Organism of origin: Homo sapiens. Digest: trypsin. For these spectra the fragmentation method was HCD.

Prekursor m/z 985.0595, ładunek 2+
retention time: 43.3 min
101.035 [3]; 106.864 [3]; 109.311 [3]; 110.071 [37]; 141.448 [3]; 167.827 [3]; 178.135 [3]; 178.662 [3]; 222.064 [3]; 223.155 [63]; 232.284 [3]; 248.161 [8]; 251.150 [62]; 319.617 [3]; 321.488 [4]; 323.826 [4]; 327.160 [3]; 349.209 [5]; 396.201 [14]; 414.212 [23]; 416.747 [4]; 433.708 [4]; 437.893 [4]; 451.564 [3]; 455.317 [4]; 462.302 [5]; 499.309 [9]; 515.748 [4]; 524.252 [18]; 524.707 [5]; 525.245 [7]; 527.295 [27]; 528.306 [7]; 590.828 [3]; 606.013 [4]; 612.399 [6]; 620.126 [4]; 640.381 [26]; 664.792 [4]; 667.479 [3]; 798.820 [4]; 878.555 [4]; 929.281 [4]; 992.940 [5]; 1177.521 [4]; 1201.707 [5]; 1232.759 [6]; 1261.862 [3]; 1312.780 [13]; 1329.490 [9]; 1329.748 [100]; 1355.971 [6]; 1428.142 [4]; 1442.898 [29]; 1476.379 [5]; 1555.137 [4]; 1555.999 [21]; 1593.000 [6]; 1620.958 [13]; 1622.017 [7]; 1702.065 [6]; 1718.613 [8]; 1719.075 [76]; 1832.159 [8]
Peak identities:
110.071  H immonium
223.155  a2
248.161  y2
251.150  b2
349.209  y3
396.201  b3-18
414.212  b3
527.295  b4
640.381  b5
1329.748  y13
Possible identities:
1. HIYLLPSGRINVSGLTTK - highly likely
Mods: none; Precursor error: -5.7 ppm; Share of listed intensity explained: 48%; Source protein: Aspartate aminotransferase, cytoplasmic (GOT1, P17174); Location: 379-396; Residues whose order the peaks leave open: H1-I2, P6-L15, T17-K18